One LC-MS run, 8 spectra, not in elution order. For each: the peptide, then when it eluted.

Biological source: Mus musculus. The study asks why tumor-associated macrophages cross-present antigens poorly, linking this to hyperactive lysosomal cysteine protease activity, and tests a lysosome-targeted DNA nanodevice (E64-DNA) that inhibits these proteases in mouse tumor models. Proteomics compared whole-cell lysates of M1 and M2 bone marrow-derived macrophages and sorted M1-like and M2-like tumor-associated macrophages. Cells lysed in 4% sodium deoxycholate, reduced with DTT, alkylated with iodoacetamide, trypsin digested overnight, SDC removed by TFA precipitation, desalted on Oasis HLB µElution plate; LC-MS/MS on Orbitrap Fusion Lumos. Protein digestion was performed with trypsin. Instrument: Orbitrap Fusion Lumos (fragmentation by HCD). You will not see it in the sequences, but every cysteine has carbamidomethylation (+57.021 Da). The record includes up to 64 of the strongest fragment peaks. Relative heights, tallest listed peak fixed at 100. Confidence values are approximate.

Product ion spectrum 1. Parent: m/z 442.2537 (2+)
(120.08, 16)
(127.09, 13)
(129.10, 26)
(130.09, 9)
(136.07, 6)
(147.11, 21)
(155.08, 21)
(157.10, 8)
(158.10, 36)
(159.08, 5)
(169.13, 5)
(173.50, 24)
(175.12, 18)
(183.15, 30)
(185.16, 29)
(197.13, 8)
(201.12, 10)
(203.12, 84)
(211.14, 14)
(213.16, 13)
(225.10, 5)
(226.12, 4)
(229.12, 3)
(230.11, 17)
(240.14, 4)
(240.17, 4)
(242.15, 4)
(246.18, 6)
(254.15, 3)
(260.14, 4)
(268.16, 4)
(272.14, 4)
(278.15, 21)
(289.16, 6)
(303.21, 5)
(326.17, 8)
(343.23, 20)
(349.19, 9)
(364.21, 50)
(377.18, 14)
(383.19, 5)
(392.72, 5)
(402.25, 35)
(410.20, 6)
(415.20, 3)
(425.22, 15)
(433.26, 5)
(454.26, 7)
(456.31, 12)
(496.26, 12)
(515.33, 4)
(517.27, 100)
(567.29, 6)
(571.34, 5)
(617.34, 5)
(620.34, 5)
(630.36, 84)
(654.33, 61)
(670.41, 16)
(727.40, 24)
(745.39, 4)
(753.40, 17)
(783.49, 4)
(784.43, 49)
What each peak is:
175.12: y1 +R
289.16: y2 +N
402.25: y3 +L
517.27: y4 +D
630.36: y5 +L
727.40: y6 +P
364.21: y6 2+
784.43: y7 +G
392.72: y7 2+
157.10: b2 +VG
254.15: b3 +P
272.14: y2-NH3
129.10: a2
268.16: int GPL
326.17: int PLD
383.19: int GPLD
Interpretation: VGPLDLNR, 99%
Looks chimeric with: MVSAAFMK [z=2] - y1 147.11, y2 278.15, y3 425.22, y4 496.26, y5 567.29, y6 654.33, y7 753.40
Elution time: 76.4 minutes

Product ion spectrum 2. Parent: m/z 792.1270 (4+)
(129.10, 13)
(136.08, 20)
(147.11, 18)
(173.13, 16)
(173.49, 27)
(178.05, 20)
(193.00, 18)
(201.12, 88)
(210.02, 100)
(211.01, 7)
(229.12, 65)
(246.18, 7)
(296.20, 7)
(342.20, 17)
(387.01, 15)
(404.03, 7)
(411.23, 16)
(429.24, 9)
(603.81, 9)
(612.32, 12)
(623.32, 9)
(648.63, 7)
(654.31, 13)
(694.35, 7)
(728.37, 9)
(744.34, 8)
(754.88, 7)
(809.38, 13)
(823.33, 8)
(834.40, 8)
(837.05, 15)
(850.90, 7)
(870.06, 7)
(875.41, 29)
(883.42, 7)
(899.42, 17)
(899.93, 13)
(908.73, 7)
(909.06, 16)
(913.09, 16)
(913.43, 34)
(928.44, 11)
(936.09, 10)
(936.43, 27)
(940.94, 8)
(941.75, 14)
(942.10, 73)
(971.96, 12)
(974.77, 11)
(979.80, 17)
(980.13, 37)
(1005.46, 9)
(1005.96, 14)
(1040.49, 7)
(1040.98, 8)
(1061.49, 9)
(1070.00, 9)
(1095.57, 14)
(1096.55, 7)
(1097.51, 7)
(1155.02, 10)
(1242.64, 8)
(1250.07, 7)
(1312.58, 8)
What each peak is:
147.11: y1 +K
246.18: y2 +V
1095.57: y10
612.32: y11 2+ +Q
834.40: y16 2+
928.44: y18 2+ +ST
971.96: y19 2+ +S
1040.49: y20 2+ +H
1097.51: y21 2+ +N
1155.02: y22 2+ +D
837.05: y24 3+ +SI
1312.58: y25 2+ +D
875.41: y25 3+
913.09: y26 3+ +L
942.10: y27 3+ +S
979.80: y28 3+ +I
229.12: b2 +DL
342.20: b3 +I
429.24: b4 +S
129.10: y1-H2O
603.81: y11-NH3 2+
411.23: b4-H2O
201.12: a2
136.08: Y immonium
913.43: y26 3+ 13C
980.13: y28 3+ 13C
Interpretation: DLISLDSIDNHSSTGGQSDQGYGSKDELVK, 99%
Elution time: 110.1 minutes

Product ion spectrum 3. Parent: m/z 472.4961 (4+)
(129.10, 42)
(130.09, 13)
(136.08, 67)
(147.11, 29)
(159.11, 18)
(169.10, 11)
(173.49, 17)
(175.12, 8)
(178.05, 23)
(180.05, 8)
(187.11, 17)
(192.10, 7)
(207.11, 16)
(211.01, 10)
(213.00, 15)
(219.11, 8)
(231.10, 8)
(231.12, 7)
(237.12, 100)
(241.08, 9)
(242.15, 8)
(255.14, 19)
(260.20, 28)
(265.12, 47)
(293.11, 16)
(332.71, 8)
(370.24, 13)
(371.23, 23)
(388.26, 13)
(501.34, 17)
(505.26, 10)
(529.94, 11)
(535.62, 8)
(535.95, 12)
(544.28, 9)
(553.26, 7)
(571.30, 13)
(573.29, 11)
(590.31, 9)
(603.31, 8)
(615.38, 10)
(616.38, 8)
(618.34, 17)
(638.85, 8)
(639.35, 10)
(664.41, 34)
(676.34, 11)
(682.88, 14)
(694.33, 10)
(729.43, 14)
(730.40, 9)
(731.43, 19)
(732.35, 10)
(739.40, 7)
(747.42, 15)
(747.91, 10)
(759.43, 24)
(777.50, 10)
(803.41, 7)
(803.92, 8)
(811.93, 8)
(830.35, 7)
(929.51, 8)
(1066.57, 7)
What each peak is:
147.11: y1 +K
260.20: y2 +L
388.26: y3 +Q
501.34: y4 +L
615.38: y5 +N
729.43: y6 +N
929.51: y8 +EA
1066.57: y9 +H
682.88: y12 2+ +GLK
747.42: y13 2+ +E
811.93: y14 2+ +E
265.12: b2 +TY
129.10: y1-H2O
130.09: y1-NH3
370.24: y3-H2O
371.23: y3-NH3
803.41: y14-NH3 2+
237.12: a2
242.15: int LQ
293.11: int YE
136.08: Y immonium
803.92: y14-NH3 2+ 13C
Interpretation: TYEEGLKHEANNLQLK, 99%
Elution time: 67.1 minutes

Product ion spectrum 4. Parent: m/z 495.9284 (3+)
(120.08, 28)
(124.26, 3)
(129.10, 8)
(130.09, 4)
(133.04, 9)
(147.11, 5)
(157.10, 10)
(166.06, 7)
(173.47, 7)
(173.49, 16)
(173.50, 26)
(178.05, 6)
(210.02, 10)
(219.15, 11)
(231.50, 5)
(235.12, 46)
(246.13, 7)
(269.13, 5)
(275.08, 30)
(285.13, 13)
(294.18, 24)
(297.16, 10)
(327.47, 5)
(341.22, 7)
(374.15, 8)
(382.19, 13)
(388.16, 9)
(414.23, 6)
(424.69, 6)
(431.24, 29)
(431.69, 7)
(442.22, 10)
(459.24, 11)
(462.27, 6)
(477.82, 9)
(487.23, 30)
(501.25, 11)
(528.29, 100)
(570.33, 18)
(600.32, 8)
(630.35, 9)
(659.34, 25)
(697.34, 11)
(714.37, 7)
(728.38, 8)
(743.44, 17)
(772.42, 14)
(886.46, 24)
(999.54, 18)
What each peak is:
147.11: y1 +K
294.18: y2 +F
431.24: y3 +H
528.29: y4 +P
659.34: y5 +M
772.42: y6 +L
886.46: y7 +N
999.54: y8 +L
157.10: b2 +VG
374.15: b4 +GC
487.23: b5 +L
600.32: b6 +L
714.37: b7 +N
130.09: y1-NH3
697.34: b7-NH3
129.10: a2
459.24: a5
235.12: int PH
275.08: int GGC
285.13: int HF
341.22: int LLN
382.19: int PHF
388.16: int GGCL
501.25: int CLLN
120.08: F immonium
133.04: C(cam) immonium
Interpretation: VGGCLLNLMPHFK, 99%
Elution time: 144.0 minutes

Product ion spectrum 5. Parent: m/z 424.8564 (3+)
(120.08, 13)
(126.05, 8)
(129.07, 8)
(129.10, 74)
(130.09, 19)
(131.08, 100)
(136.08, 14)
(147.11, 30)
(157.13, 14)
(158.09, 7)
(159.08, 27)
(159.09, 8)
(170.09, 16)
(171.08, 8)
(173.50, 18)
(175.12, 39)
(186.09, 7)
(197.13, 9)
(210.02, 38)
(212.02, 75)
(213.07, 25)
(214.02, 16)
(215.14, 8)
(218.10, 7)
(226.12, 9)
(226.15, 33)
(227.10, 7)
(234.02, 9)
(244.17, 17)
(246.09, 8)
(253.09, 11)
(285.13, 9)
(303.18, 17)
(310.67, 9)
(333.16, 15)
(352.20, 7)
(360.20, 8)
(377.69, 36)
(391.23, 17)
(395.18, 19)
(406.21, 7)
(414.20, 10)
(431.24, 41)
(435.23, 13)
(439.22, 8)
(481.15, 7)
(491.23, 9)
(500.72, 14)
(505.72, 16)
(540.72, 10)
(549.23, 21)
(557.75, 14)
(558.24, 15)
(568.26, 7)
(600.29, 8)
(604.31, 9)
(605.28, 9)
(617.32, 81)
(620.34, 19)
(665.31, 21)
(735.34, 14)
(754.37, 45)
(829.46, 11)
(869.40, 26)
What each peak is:
175.12: y1 +R
303.18: y2 +Q
431.24: y3 +Q
617.32: y4 +W
754.37: y5 +H
377.69: y5 2+
869.40: y6 +D
500.72: y7 2+ +M
557.75: y8 2+ +N
159.08: b2 +SA
158.09: y1-NH3
414.20: y3-NH3
600.29: y4-NH3
549.23: y8-NH3 2+
540.72: b9-H2O 2+
131.08: a2
159.09: W immonium
558.24: y8 2+ 13C
Interpretation: SANMDHWQQR, 99%
Elution time: 31.1 minutes

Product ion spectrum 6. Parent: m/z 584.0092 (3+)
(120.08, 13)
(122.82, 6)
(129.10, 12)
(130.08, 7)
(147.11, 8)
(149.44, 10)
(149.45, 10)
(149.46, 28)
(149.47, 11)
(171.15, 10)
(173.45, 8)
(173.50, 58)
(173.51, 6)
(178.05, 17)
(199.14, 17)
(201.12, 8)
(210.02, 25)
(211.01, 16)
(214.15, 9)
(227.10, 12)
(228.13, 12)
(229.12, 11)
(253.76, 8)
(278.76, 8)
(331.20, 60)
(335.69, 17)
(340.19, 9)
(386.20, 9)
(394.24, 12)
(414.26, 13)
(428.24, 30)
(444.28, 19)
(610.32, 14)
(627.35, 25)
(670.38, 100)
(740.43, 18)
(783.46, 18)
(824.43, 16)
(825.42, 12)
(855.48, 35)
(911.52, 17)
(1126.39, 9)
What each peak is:
147.11: y1 +K
331.20: y3 +PS
444.28: y4 +L
670.38: y6 +PE
335.69: y6 2+
783.46: y7 +L
911.52: y8 +Q
627.35: b6
740.43: b7 +L
129.10: y1-H2O
130.08: y1-NH3
610.32: b6-NH3
214.15: a2
227.10: int PE
228.13: int VQ
340.19: int LPE
386.20: int SNAL
Interpretation: LQSNALLVQLPELPSK, 98%
Elution time: 152.0 minutes

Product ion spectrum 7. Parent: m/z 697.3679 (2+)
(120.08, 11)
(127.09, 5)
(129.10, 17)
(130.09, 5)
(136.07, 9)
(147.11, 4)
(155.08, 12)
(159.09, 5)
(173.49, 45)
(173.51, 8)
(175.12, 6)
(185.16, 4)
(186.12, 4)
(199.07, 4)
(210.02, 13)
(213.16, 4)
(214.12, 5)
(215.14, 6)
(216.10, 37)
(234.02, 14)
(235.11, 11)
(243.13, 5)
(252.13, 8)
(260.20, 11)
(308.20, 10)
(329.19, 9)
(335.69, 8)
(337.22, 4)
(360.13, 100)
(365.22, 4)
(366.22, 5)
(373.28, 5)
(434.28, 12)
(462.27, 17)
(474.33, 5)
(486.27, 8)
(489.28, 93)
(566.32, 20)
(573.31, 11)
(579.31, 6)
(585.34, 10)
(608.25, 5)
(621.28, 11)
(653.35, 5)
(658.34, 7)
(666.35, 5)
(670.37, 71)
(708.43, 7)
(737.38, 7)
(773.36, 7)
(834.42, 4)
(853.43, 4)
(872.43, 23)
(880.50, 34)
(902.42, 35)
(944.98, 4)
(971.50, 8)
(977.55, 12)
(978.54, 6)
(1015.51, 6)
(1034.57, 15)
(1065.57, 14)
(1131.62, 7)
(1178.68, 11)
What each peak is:
175.12: y1 +R
329.19: y3 +PG
573.31: y5 +PF
670.37: y6 +P
335.69: y6 2+
880.50: y8 +PL
977.55: y9 +P
489.28: y9 2+
1034.57: y10 +G
1131.62: y11 +P
566.32: y11 2+
653.35: y6-NH3
235.11: a2
252.13: int PGP
308.20: int PPL
365.22: int GPPL
462.27: int PGPPL
120.08: F immonium
Interpretation: DFPGPPLPPFPGR, 99%
Looks chimeric with: SRLEVSDDLENVCNWVVDTCLHK [z=4] - y1 147.11, b4 486.27, b5 585.34, y5 658.34, y6 773.36, y7 872.43, b8 902.42, y8 971.50
Elution time: 150.8 minutes

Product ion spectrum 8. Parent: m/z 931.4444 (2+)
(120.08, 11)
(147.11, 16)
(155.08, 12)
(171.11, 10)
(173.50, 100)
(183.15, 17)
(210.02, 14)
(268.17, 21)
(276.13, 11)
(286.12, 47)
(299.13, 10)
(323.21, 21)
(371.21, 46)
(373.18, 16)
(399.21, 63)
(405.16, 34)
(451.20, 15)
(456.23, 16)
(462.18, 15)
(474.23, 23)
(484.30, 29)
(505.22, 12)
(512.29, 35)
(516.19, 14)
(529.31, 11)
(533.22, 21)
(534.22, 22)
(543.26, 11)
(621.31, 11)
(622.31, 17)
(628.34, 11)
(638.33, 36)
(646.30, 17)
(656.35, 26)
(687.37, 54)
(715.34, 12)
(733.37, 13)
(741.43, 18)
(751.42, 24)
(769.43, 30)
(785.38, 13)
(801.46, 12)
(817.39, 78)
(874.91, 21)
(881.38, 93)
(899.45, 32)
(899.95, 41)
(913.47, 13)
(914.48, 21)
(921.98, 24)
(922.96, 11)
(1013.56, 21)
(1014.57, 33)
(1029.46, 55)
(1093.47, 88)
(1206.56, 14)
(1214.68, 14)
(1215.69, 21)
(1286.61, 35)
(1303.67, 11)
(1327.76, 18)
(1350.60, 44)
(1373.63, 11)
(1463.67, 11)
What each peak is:
451.20: y3 +EM(ox)R
881.38: y7
1093.47: y9 +PD
1206.56: y10 +L
1350.60: y12 +GS
1463.67: y13 +I
874.91: y16 2+ +PGM
268.17: b3 +LPG
399.21: b4 +M
512.29: b5 +I
656.35: b7 +GS
769.43: b8 +L
817.39: y7-CH4SO
1029.46: y9-CH4SO
1286.61: y12-CH4SO
638.33: b7-H2O
751.42: b8-H2O
183.15: a2
371.21: a4
484.30: a5
899.45: precursor-CH4SO 2+
286.12: int PGM
456.23: int PGMIG
543.26: int PGMIGS
120.08: F immonium
899.95: precursor-CH4SO 2+ 13C
Interpretation: LPGMIGSLPDPFGEEM(ox)R, 99%
Looks chimeric with: CPFGALSIVNLPSNLEK [z=2] - y1 147.11, b3 405.16, b4 462.18, b5 533.22, y6 687.37
Elution time: 165.0 minutes